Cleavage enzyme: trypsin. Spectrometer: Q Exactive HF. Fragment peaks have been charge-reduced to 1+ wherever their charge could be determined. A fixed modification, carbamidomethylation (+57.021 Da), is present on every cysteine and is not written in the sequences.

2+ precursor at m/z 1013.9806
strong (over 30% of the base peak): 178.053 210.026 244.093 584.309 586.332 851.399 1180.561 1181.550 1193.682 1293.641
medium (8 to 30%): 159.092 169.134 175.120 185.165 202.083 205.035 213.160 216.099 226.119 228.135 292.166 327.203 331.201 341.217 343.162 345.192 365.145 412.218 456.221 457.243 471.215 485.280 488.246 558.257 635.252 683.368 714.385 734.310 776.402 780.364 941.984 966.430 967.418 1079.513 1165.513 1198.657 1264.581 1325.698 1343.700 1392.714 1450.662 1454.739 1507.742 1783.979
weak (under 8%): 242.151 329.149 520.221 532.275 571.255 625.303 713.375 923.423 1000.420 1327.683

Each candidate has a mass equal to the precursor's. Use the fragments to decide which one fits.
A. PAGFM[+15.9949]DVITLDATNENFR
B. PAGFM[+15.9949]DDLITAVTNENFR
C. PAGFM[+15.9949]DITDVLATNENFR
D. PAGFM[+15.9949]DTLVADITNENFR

Answer: A

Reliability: confident
Assignments:
y_1	175.120
b_3	226.119
b_5	520.221
b_6-CH4SO	571.255
b_6	635.252
b_7	734.310
y_6	780.364
y_7	851.399
y_8	966.430
y_9	1079.513
y_10	1180.561
y_11	1293.641
y_12	1392.714
y_13	1507.742